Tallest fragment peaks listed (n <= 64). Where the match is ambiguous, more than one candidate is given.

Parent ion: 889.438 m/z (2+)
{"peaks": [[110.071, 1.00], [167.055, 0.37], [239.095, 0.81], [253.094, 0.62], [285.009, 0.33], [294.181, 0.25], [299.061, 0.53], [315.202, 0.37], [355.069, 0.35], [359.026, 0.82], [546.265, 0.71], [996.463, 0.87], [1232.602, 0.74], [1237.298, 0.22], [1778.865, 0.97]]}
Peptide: RTISFEFDHVHDFK
Confidence: low, 60%
Labelled peaks: 110.071 immonium H; 294.181 y2; 546.265 y4; 996.463 b8; 1232.602 b10

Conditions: The sample was obtained from Bacillus subtilis subsp. subtilis str. 168. Recorded for this sample: strain: 168. The proteins underwent trypsin digestion. Mass spectrometer used: Q Exactive.